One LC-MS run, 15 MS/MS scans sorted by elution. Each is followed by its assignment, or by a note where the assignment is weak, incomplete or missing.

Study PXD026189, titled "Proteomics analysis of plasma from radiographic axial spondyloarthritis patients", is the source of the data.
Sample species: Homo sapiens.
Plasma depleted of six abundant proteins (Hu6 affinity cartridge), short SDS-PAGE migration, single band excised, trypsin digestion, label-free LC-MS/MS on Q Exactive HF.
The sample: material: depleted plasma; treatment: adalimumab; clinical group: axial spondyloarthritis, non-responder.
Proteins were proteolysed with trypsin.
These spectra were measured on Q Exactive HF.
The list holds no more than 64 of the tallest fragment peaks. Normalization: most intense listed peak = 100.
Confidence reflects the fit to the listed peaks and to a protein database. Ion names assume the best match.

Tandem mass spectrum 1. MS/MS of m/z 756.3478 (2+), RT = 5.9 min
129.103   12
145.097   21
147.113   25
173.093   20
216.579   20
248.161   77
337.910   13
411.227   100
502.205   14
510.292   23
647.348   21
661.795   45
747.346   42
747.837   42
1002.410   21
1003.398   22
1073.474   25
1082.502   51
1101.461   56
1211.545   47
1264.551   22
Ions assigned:
| m/z | ion |
|---|---|
| 147.11 | y1 |
| 248.16 | y2 |
| 411.23 | y3 |
| 510.29 | y4 |
| 647.35 | y5 |
| 1082.50 | y10 |
| 1211.55 | y11 |
| 173.09 | b2 |
| 1002.41 | b10 |
| 129.10 | y1-H2O |
| 661.80 | y12-NH3²⁺ |
| 145.10 | a2 |
| 747.35 | prec-H2O²⁺ |
| 747.84 | prec-NH3²⁺ |
Top candidate: TAQEGD[-18.0106]HGSHVYTK (prob. 55%); TAQEGDHGS[-18.0106]HVYTK (prob. 30%); none of these (prob. 15%)
Protein: Alpha-2-macroglobulin (A2M, P01023); Position in protein: 1134-1147

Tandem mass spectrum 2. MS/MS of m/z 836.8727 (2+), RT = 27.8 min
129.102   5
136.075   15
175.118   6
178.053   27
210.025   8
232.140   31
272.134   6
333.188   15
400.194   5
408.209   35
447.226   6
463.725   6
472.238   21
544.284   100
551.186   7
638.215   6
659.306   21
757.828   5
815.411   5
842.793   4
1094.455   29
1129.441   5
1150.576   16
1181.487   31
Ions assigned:
| m/z | ion |
|---|---|
| 175.12 | y1 |
| 232.14 | y2 |
| 333.19 | y3 |
| 447.23 | y4 |
| 544.28 | y5 |
| 659.31 | y6 |
| 815.41 | y7 |
| 408.21 | y7²⁺ |
| 472.24 | y8²⁺ |
| 1094.46 | y9 |
| 1181.49 | y10 |
| 757.83 | y13²⁺ |
| 1129.44 | b10 |
| 463.73 | y8-NH3²⁺ |
| 272.13 | int. RD |
| 400.19 | int. QRD |
| 551.19 | int. C[+47.9847]QRD |
| 136.08 | immonium Y |
Top candidate: GTYGLSC[+47.9847]QRDPNTGR (prob. 85%); none of these (prob. 15%)
Protein: Apolipoprotein B-100 (APOB, P04114); Position in protein: 1499-1513

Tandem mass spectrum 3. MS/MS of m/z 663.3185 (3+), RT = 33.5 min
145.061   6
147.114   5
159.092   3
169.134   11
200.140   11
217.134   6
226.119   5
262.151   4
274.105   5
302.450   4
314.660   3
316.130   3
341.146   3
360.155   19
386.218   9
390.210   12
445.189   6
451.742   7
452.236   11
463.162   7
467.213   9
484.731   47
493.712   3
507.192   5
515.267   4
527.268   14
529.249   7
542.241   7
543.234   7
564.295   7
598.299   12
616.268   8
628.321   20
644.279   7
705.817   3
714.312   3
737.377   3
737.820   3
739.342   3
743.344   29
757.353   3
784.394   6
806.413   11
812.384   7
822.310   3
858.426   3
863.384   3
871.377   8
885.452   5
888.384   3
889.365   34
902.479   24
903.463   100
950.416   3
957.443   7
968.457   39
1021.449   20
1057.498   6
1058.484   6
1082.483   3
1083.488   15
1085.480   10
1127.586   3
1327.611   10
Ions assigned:
| m/z | ion |
|---|---|
| 147.11 | y1 |
| 806.41 | y7 |
| 903.46 | y8 |
| 452.24 | y8²⁺ |
| 145.06 | b2 |
| 274.11 | b3 |
| 889.37 | b8 |
| 445.19 | b8²⁺ |
| 493.71 | b9²⁺ |
| 1085.48 | b10 |
| 885.45 | y8-H2O |
| 1057.50 | a10 |
Top candidate: SGQ[+0.9840]SEDRQPVPGQQ[+0.9840]MTLK (prob. 25%); SGQ[+0.9840]SEDRQPVPGQ[+0.9840]QMTLK (prob. 25%); SGQSEDRQ[+0.9840]PVPGQQ[+0.9840]MTLK (prob. 20%); SGQSEDRQ[+0.9840]PVPGQ[+0.9840]QMTLK (prob. 15%)
Protein: Complement C3 (C3, P01024); Position in protein: 567-584

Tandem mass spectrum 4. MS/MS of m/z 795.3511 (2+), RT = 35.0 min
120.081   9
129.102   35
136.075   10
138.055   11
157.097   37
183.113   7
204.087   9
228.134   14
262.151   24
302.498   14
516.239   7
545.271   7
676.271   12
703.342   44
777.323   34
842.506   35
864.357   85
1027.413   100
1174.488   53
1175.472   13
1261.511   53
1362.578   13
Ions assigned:
| m/z | ion |
|---|---|
| 516.24 | y5 |
| 676.27 | y6 |
| 777.32 | y7 |
| 864.36 | y8 |
| 1027.41 | y9 |
| 1174.49 | y10 |
| 1261.51 | y11 |
| 1362.58 | y12 |
| 157.10 | b2 |
| 228.13 | b3 |
| 545.27 | b6-H2O |
| 129.10 | a2 |
| 120.08 | immonium F |
| 136.08 | immonium Y |
Top candidate: VGATSFYSTC[+57.0215]QSN[-17.0265]GK (prob. 40%); VGATSFYSTC[+57.0215]Q[-17.0265]SNGK (prob. 30%); none of these (prob. 30%)

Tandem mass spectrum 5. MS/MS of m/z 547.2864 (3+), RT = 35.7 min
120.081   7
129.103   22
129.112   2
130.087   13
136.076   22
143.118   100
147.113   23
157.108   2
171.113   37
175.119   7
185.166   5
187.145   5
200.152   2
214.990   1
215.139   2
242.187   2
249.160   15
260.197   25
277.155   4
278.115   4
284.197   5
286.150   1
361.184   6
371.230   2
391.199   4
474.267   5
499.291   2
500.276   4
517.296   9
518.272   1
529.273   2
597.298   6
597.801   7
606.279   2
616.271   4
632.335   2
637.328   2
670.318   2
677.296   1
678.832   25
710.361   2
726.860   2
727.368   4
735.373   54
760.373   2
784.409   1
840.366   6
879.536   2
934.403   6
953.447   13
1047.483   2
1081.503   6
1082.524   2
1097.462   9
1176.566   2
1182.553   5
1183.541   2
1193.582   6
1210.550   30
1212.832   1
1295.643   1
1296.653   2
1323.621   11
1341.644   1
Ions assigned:
| m/z | ion |
|---|---|
| 147.11 | y1 |
| 260.20 | y2 |
| 517.30 | y4 |
| 1193.58 | y9 |
| 597.30 | y9²⁺ |
| 678.83 | y10²⁺ |
| 735.37 | y11²⁺ |
| 171.11 | b2 |
| 284.20 | b3 |
| 129.10 | y1-H2O |
| 130.09 | y1-NH3 |
| 242.19 | y2-H2O |
| 371.23 | y3-H2O |
| 499.29 | y4-H2O |
| 500.28 | y4-NH3 |
| 1176.57 | y9-NH3 |
| 670.32 | y10-NH3²⁺ |
| 726.86 | y11-NH3²⁺ |
| 143.12 | a2 |
| 249.16 | int. LY-CO |
| 277.16 | int. LY |
| 278.12 | int. YN |
| 391.20 | int. LYN |
| 129.11 | immonium R |
| 136.08 | immonium Y |
| 597.80 | y9²⁺ isotope |
Top candidate: AVLYNYRQN[+0.9840]QELK (prob. 80%); AVLYNYRQ[+0.9840]NQELK (prob. 15%)
Protein: Complement C3 (C3, P01024); Position in protein: 849-861

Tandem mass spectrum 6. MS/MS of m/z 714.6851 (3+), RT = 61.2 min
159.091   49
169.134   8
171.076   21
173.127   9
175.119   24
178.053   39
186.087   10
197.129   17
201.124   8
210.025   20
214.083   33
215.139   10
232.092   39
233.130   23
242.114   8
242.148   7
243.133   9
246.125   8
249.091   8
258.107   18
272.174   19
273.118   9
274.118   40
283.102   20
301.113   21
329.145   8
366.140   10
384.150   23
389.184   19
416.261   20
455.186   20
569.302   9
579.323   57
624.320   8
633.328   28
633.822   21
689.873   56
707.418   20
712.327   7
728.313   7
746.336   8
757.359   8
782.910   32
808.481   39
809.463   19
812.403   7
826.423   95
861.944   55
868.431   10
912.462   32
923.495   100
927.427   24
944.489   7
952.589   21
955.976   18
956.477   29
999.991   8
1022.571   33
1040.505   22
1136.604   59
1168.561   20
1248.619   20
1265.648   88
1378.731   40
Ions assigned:
| m/z | ion |
|---|---|
| 175.12 | y1 |
| 416.26 | y3 |
| 579.32 | y4 |
| 707.42 | y5 |
| 923.50 | y7 |
| 1022.57 | y8 |
| 1136.60 | y9 |
| 1265.65 | y10 |
| 633.33 | y10²⁺ |
| 1378.73 | y11 |
| 689.87 | y11²⁺ |
| 782.91 | y12²⁺ |
| 826.42 | y13²⁺ |
| 861.94 | y14²⁺ |
| 912.46 | y15²⁺ |
| 955.98 | y16²⁺ |
| 232.09 | b3 |
| 1248.62 | y10-NH3 |
| 624.32 | y10-H2O²⁺ |
| 214.08 | b3-H2O |
| 301.11 | b4-H2O |
| 215.14 | int. IQ[+0.9840]-CO |
| 242.15 | int. QI |
| 243.13 | int. IQ[+0.9840] |
| 246.13 | int. SW-CO |
| 274.12 | int. SW |
| 329.15 | int. NVD |
| 159.09 | immonium W |
| 956.48 | y16²⁺ isotope |
Top candidate: SGSSTASWIQ[+0.9840]NVDTKYQIR (prob. 90%); SGSSTASWIQN[+0.9840]VDTKYQIR (prob. 5%)
Protein: Apolipoprotein B-100 (APOB, P04114); Position in protein: 2241-2259

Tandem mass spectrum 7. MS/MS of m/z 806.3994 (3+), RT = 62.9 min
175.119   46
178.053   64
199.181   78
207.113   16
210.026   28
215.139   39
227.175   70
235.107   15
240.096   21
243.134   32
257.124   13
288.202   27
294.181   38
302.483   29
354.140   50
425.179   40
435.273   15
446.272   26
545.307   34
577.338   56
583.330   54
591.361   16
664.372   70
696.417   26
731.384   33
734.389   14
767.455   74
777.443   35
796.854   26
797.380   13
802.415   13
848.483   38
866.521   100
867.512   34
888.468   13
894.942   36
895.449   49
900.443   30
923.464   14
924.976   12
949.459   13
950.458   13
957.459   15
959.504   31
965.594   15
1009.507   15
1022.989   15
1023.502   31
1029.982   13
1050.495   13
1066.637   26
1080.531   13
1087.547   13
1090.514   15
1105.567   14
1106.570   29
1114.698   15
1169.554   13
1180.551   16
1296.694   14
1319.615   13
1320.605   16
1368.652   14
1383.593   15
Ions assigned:
| m/z | ion |
|---|---|
| 175.12 | y1 |
| 446.27 | y4 |
| 583.33 | y5 |
| 696.42 | y6 |
| 767.46 | y7 |
| 866.52 | y8 |
| 965.59 | y9 |
| 1066.64 | y10 |
| 895.45 | y17²⁺ |
| 1023.50 | y20²⁺ |
| 1080.53 | y21²⁺ |
| 257.12 | b2 |
| 240.10 | b2-NH3 |
| 354.14 | b3-NH3 |
| 425.18 | b4-NH3 |
| 435.27 | int. LHAL |
Top candidate: QQNAQGGFSSTQ[+0.9840]DTVVALHALSR with an M+1 precursor (prob. 80%); Q[+0.9840]QNAQGGFSSTQDTVVALHALSR with an M+1 precursor (prob. 5%); none of these (prob. 15%)
Protein: Pregnancy zone protein (PZP, P20742); Position in protein: 1247-1269

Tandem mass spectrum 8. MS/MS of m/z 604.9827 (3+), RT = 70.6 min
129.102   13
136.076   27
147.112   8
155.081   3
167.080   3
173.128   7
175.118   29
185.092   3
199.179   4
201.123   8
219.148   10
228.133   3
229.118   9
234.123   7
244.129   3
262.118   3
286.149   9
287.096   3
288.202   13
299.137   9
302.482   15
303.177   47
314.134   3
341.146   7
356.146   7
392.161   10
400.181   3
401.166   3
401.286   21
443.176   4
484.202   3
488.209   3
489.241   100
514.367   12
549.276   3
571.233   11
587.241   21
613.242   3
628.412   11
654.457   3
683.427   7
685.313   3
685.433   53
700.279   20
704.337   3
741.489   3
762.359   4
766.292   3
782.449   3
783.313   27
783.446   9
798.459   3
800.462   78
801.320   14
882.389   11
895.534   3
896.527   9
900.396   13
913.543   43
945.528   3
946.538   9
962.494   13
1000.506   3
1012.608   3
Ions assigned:
| m/z | ion |
|---|---|
| 175.12 | y1 |
| 288.20 | y2 |
| 401.29 | y3 |
| 514.37 | y4 |
| 628.41 | y5 |
| 685.43 | y6 |
| 800.46 | y7 |
| 913.54 | y8 |
| 1012.61 | y9 |
| 185.09 | b2 |
| 314.13 | b3 |
| 443.18 | b4 |
| 571.23 | b5 |
| 700.28 | b6 |
| 801.32 | b7 |
| 900.40 | b8 |
| 782.45 | y7-H2O |
| 895.53 | y8-H2O |
| 896.53 | y8-NH3 |
| 167.08 | b2-H2O |
| 783.31 | b7-H2O |
| 882.39 | b8-H2O |
| 173.13 | int. TV-CO |
| 201.12 | int. TV |
| 228.13 | int. NL |
| 229.12 | int. LD |
| 287.10 | int. DGN |
| 356.15 | int. PEQ[+0.9840] |
| 400.18 | int. LDGN |
| 484.20 | int. PEQ[+0.9840]Q |
| 613.24 | int. PEQ[+0.9840]QE |
Top candidate: SPEQ[+0.9840]QETVLDGNLIIR (prob. 90%); SPEQQ[+0.9840]ETVLDGNLIIR (prob. 5%)
Protein: Inter-alpha-trypsin inhibitor heavy chain H4 (ITIH4, Q14624); Position in protein: 225-240

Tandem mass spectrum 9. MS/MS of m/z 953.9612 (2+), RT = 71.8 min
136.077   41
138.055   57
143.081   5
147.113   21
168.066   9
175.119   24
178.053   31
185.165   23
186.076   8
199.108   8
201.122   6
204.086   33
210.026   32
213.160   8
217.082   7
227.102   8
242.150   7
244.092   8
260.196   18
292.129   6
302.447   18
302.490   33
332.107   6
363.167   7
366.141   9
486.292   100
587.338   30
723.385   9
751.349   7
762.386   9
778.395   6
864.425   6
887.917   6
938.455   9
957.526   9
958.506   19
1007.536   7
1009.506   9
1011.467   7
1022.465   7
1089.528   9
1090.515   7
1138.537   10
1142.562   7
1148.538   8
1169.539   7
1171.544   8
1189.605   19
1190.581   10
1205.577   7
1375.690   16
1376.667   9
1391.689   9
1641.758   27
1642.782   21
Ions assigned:
| m/z | ion |
|---|---|
| 147.11 | y1 |
| 260.20 | y2 |
| 486.29 | y4 |
| 587.34 | y5 |
| 957.53 | y8 |
| 1189.61 | y10 |
| 1375.69 | y12 |
| 213.16 | b2 |
| 185.17 | a2 |
Top candidate: VIGN[+0.9840]M[+15.9949]GQ[+0.9840]TMEQLTPELK (prob. 55%); VIGNM[+15.9949]GQ[+0.9840]TMEQ[+0.9840]LTPELK (prob. 20%); VIGN[+0.9840]M[+15.9949]GQTMEQ[+0.9840]LTPELK (prob. 20%)
Protein: Apolipoprotein B-100 (APOB, P04114); Position in protein: 491-507

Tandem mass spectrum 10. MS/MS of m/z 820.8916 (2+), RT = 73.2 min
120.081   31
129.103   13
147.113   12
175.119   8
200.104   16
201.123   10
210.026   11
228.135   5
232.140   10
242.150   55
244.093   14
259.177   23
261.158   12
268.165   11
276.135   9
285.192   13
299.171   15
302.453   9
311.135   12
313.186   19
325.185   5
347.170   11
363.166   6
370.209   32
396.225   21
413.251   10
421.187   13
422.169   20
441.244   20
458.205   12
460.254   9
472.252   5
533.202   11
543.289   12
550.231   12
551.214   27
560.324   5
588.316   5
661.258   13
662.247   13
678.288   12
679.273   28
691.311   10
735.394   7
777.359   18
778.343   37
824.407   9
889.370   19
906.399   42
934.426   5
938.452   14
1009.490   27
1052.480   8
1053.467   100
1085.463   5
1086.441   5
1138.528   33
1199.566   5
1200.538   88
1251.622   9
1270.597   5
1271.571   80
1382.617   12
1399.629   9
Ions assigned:
| m/z | ion |
|---|---|
| 147.11 | y1 |
| 422.17 | y3 |
| 551.21 | y4 |
| 679.27 | y5 |
| 778.34 | y6 |
| 906.40 | y7 |
| 1053.47 | y8 |
| 1200.54 | y9 |
| 1271.57 | y10 |
| 1399.63 | y11 |
| 242.15 | b3 |
| 370.21 | b4 |
| 441.24 | b5 |
| 588.32 | b6 |
| 129.10 | y1-H2O |
| 533.20 | y4-H2O |
| 661.26 | y5-H2O |
| 662.25 | y5-NH3 |
| 889.37 | y7-NH3 |
| 1382.62 | y11-NH3 |
| 691.31 | y11-H2O²⁺ |
| 413.25 | a5 |
| 200.10 | int. QA |
| 228.14 | int. QV |
| 276.14 | int. FQ |
| 299.17 | int. GLQ |
| 313.19 | int. LQA |
| 347.17 | int. QAF |
| 460.25 | int. LQAF |
| 120.08 | immonium F |
Top candidate: AGLQAFFQVQEC[+57.0215]N[+0.9840]K (prob. 65%); AGLQAFFQVQ[+0.9840]EC[+57.0215]NK (prob. 15%); none of these (prob. 20%)

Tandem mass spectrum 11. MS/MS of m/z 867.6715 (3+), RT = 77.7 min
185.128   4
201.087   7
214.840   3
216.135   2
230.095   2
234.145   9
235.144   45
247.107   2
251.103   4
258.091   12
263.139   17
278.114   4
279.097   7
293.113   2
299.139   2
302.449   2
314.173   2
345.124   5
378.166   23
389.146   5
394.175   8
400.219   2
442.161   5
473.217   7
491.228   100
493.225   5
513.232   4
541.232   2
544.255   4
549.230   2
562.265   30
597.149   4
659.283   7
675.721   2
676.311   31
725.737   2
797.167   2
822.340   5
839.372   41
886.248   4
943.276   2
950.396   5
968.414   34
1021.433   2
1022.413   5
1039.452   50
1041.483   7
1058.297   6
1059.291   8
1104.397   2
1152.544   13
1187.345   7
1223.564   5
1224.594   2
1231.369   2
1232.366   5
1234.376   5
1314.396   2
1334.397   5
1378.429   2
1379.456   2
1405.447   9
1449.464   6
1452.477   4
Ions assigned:
| m/z | ion |
|---|---|
| 234.15 | y2 |
| 394.18 | y3 |
| 491.23 | y4 |
| 562.27 | y5 |
| 676.31 | y6 |
| 839.37 | y7 |
| 968.41 | y8 |
| 1039.45 | y9 |
| 1152.54 | y10 |
| 1223.56 | y11 |
| 263.14 | b2 |
| 378.17 | b3 |
| 541.23 | b4 |
| 886.25 | b6 |
| 1231.37 | b9 |
| 1378.43 | b10 |
| 1449.46 | b11 |
| 216.14 | y2-H2O |
| 473.22 | y4-H2O |
| 544.26 | y5-H2O |
| 659.28 | y6-NH3 |
| 822.34 | y7-NH3 |
| 950.40 | y8-H2O |
| 1021.43 | y9-H2O |
| 1022.41 | y9-NH3 |
| 235.14 | a2 |
| 513.23 | a4 |
| 185.13 | int. AI |
| 201.09 | int. AE |
| 230.10 | int. PC[+57.0215]-CO |
| 251.10 | int. YD-CO |
| 258.09 | int. PC[+57.0215] |
| 278.11 | int. YN |
| 279.10 | int. YD |
| 293.11 | int. EY |
| 314.17 | int. IAE |
| 345.12 | int. PC[+57.0215]S |
| 442.16 | int. YDY |
Top candidate: VYDYYETDEFAIAEYNAPC[+57.0215]SK, carrying an iron(III) ion in place of three protons (+52.911 Da) at an undetermined site (prob. 90%)
Protein: Alpha-2-macroglobulin (A2M, P01023); Position in protein: 1449-1469

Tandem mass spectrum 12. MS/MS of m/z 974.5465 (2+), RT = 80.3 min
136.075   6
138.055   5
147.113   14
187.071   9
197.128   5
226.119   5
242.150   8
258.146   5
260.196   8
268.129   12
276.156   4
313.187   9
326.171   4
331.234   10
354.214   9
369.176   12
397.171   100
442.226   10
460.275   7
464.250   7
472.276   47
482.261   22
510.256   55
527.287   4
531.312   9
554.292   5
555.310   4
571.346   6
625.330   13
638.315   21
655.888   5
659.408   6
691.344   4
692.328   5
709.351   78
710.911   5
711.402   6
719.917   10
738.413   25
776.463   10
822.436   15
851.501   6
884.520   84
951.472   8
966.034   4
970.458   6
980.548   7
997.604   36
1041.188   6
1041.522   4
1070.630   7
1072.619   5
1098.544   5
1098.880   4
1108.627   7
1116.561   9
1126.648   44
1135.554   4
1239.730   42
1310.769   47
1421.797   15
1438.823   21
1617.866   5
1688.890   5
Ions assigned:
| m/z | ion |
|---|---|
| 147.11 | y1 |
| 260.20 | y2 |
| 331.23 | y3 |
| 460.28 | y4 |
| 531.31 | y5 |
| 659.41 | y6 |
| 884.52 | y8 |
| 997.60 | y9 |
| 1126.65 | y10 |
| 1239.73 | y11 |
| 1310.77 | y12 |
| 655.89 | y12²⁺ |
| 1438.82 | y13 |
| 719.92 | y13²⁺ |
| 776.46 | y14²⁺ |
| 268.13 | b3 |
| 397.17 | b4 |
| 510.26 | b5 |
| 638.32 | b6 |
| 709.35 | b7 |
| 822.44 | b8 |
| 951.47 | b9 |
| 1688.89 | b16 |
| 1108.63 | y10-H2O |
| 555.31 | y10-NH3²⁺ |
| 1421.80 | y13-NH3 |
| 710.91 | y13-H2O²⁺ |
| 711.40 | y13-NH3²⁺ |
| 691.34 | b7-H2O |
| 692.33 | b7-NH3 |
| 369.18 | a4 |
| 482.26 | a5 |
| 966.03 | prec-NH3²⁺ |
| 187.07 | int. GE |
| 226.12 | int. PQ |
| 242.15 | int. IQ |
| 313.19 | int. IQA |
| 354.21 | int. PQK |
| 554.29 | int. PQKAE |
| 625.33 | int. PQKAEA |
Top candidate: LN[-17.0265]GEIQALELPQKAEALK (prob. 70%); none of these (prob. 30%)

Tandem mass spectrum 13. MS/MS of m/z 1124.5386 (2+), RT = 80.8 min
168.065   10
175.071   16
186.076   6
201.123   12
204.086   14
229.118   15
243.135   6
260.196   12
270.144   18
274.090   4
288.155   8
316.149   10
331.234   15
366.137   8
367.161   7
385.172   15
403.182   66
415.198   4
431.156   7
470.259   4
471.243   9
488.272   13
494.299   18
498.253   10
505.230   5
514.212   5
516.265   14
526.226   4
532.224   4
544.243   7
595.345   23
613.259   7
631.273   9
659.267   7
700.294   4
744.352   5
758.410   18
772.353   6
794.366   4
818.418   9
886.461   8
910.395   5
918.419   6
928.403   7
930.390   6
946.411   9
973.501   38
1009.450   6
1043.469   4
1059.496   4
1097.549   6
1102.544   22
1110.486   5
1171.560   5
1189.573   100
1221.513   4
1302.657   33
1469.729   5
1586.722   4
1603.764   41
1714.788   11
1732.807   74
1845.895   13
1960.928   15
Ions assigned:
| m/z | ion |
|---|---|
| 260.20 | y2 |
| 331.23 | y3 |
| 494.30 | y4 |
| 595.35 | y5 |
| 758.41 | y6 |
| 886.46 | y7 |
| 973.50 | y8 |
| 1102.54 | y9 |
| 1189.57 | y10 |
| 1302.66 | y11 |
| 1603.76 | y14 |
| 1732.81 | y15 |
| 1845.90 | y16 |
| 1960.93 | y17 |
| 175.07 | b2 |
| 288.16 | b3 |
| 403.18 | b4 |
| 516.27 | b5 |
| 946.41 | b9 |
| 1059.50 | b10 |
| 1171.56 | y10-H2O |
| 1586.72 | y14-NH3 |
| 1714.79 | y15-H2O |
| 270.14 | b3-H2O |
| 385.17 | b4-H2O |
| 498.25 | b5-H2O |
| 928.40 | b9-H2O |
| 488.27 | a5 |
| 918.42 | a9 |
| 201.12 | int. SI |
| 229.12 | int. ID |
| 243.14 | int. IE |
| 316.15 | int. SID |
| 415.20 | int. N[-17.0265]GFI |
| 431.16 | int. EN[-17.0265]GF |
| 471.24 | int. IDIE |
Top candidate: SSIDIEN[-17.0265]GFISESQYTYALK (prob. 70%); none of these (prob. 30%)

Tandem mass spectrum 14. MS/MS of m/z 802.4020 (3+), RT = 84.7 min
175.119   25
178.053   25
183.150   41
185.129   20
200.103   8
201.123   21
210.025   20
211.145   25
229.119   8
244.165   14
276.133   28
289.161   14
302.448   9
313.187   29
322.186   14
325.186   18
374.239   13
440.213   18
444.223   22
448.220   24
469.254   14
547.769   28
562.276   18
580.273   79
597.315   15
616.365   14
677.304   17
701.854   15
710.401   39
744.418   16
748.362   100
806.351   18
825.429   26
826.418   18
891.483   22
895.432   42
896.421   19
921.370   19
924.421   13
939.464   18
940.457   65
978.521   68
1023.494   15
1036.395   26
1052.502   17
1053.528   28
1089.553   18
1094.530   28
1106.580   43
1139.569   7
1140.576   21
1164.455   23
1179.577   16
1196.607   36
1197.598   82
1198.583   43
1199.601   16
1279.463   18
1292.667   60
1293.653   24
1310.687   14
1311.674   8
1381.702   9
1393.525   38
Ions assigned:
| m/z | ion |
|---|---|
| 175.12 | y1 |
| 322.19 | y2 |
| 469.25 | y3 |
| 597.32 | y4 |
| 710.40 | y5 |
| 825.43 | y6 |
| 940.46 | y7 |
| 1053.53 | y8 |
| 1140.58 | y9 |
| 1197.60 | y10 |
| 1310.69 | y11 |
| 1381.70 | y12 |
| 580.27 | b5 |
| 748.36 | b7 |
| 895.43 | b8 |
| 448.22 | b8²⁺ |
| 1023.49 | b9 |
| 1094.53 | b10 |
| 547.77 | b10²⁺ |
| 562.28 | y9-NH3²⁺ |
| 1179.58 | y10-H2O |
| 1292.67 | y11-H2O |
| 1293.65 | y11-NH3 |
| 185.13 | int. AL |
| 200.10 | int. QA |
| 201.12 | int. SL |
| 229.12 | int. VE |
| 276.13 | int. FQ |
| 313.19 | int. QAL |
| 444.22 | int. PAFQ |
Top candidate: HVEDVPAFQALGSLN[+0.9840]DLQFFR with an M+1 precursor (prob. 90%)
Protein: Zinc-alpha-2-glycoprotein (AZGP1, P25311); Position in protein: 40-60

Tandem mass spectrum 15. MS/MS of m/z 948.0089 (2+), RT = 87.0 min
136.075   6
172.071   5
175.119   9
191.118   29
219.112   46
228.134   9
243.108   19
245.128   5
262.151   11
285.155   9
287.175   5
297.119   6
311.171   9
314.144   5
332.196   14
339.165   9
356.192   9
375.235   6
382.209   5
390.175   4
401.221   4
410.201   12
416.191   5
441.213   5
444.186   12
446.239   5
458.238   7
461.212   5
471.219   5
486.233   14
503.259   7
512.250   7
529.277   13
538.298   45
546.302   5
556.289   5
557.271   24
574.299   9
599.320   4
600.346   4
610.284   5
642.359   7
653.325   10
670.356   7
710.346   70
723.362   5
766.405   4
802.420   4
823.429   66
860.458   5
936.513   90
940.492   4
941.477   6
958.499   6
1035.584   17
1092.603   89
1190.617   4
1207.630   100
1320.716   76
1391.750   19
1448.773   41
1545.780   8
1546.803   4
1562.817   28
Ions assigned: no ion series assigned
Top candidate: not identified